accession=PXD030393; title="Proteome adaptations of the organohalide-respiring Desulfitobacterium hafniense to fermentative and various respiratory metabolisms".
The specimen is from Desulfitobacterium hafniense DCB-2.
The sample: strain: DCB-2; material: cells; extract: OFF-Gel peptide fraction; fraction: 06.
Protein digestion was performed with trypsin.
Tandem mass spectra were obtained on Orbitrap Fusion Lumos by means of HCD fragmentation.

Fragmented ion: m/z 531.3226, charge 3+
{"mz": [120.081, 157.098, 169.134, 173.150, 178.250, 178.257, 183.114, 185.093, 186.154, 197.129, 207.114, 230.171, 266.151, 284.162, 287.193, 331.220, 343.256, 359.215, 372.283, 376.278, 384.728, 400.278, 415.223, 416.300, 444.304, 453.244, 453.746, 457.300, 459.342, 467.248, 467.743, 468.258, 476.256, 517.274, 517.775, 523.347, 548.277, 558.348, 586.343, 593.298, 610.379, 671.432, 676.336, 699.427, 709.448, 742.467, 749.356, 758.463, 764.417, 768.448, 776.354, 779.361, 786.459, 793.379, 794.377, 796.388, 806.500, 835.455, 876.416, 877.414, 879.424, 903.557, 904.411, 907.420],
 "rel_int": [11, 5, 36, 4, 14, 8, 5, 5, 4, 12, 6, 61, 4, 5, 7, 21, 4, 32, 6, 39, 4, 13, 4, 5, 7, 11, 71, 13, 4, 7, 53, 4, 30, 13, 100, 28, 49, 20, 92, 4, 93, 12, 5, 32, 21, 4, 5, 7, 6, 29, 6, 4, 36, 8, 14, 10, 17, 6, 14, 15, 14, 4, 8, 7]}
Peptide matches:
#1 (tmt)-GIGEISPVSFK(tmt)	confident
Mods: a TMT 6/10/11-plex tag on the N-terminus and a TMT 6/10/11-plex tag on K11
Formula: C68[13C]8H124N14[15N]2O20
Theoretical neutral mass: 1590.9387 Da
Mass error: +4.6 ppm
Protein: CRISPR-associated protein TM1801 (Dhaf_2185, B8FSK8)
Observed mass: 1590.946 Da
Peptide ends: one end was not made by the enzyme
Residues the ladder does not order: none
Identified fragments: 376.28: y1 | 523.35: y2 | 610.38: y3 | 709.45: y4 | 806.50: y5 | 287.19: b1 | 400.28: b2 | 457.30: b3 | 586.34: b4 | 699.43: b5 | 786.46: b6 | 768.45: b6-H2O | 372.28: a2 | 558.35: a4 | 671.43: a5 | 758.46: a6 | 266.15: internal SPV-H2O | 284.16: internal SPV | 120.08: immonium F | 230.17: tag ion